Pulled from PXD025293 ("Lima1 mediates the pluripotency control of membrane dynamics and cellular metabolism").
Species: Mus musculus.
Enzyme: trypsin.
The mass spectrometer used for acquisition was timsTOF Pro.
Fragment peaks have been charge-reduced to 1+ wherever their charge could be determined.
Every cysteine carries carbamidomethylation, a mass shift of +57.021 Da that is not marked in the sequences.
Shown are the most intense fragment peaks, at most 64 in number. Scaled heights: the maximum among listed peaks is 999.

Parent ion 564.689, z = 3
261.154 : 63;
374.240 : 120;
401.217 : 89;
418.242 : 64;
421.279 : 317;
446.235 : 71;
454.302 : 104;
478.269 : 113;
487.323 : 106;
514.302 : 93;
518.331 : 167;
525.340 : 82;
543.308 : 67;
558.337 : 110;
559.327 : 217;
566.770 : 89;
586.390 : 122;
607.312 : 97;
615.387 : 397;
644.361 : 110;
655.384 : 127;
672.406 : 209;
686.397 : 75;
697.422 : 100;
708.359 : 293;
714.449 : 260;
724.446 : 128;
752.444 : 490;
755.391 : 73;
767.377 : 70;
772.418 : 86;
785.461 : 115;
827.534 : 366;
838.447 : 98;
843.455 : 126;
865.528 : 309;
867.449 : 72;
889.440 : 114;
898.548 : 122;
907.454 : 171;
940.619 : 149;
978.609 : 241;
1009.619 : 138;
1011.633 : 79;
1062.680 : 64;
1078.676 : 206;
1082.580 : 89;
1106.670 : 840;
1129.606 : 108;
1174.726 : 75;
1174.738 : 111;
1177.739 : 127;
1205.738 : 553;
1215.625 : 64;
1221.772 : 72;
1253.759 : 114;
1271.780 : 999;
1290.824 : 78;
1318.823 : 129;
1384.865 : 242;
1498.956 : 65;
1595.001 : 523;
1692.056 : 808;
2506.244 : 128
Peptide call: PPILPPHLLQVILNK, very high, 99%
Formula: C82H138N20O18
Cleavages seen: 12 of 14
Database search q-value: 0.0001
Neutral mass: 1691.045 Da
Peptide ends: one end was not made by the enzyme
Peak assignments: [(261.15, "y2"), (374.24, "y3"), (487.32, "y4"), (586.39, "y5"), (714.45, "y6"), (827.53, "y7"), (940.62, "y8"), (1174.73, "y10"), (1271.78, "y11"), (1384.87, "y12"), (1595.00, "y14"), (421.28, "b4"), (518.33, "b5"), (615.39, "b6"), (752.44, "b7"), (865.53, "b8"), (978.61, "b9"), (1106.67, "b10"), (1205.74, "b11"), (1318.82, "b12"), (697.42, "y6-17"), (724.45, "a7"), (1078.68, "a10"), (1177.74, "a11"), (1290.82, "a12"), (1692.06, "precursor"), (454.30, "int. LLQV"), (558.34, "int. PPHLL"), (686.40, "int. PPHLLQ")]